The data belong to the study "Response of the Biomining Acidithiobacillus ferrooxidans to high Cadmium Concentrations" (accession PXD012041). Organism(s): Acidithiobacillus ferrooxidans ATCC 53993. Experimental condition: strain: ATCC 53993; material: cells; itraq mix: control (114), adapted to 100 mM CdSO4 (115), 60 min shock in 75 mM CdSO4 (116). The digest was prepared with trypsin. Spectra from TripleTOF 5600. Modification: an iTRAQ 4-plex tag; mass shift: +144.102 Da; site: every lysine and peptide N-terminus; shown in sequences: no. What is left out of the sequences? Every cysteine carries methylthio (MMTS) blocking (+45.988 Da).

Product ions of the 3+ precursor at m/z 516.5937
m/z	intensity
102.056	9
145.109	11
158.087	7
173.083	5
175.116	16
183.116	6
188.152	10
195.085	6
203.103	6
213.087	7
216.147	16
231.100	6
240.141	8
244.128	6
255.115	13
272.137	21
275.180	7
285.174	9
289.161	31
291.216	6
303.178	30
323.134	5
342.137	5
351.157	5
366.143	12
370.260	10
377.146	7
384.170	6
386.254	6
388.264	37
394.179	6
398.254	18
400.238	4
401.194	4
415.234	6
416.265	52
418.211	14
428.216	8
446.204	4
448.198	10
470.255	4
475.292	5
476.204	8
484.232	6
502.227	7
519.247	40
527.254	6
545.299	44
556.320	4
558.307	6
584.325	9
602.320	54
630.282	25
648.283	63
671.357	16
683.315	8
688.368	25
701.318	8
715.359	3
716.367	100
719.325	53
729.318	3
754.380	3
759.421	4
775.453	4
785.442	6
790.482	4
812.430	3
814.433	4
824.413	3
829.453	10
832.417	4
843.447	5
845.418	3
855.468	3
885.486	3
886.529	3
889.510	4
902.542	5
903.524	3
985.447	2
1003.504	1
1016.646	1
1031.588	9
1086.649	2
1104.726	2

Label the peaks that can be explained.
175.116 y1; 289.161 y2; 418.211 y3; 519.247 y4; 648.283 y5; 719.325 y6; 832.417 y7; 216.147 b1; 303.178 b2; 416.265 b3; 545.299 b4; 602.320 b5; 716.367 b6; 829.453 b7; 272.137 y2-NH3; 502.227 y4-NH3; 630.282 y5-H2O; 701.318 y6-H2O; 285.174 b2-H2O; 398.254 b3-H2O; 584.325 b5-H2O; 812.430 b7-NH3; 188.152 a1; 275.180 a2; 388.264 a3; 688.368 a6; 102.056 Imm-E; 145.109 whole tag

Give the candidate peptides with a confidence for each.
{"ASLEGNLAETENR": "99%"}

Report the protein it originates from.
Keratin, type I cytoskeletal 17 (KRT17, Q04695, Homo sapiens), residues 322 to 334.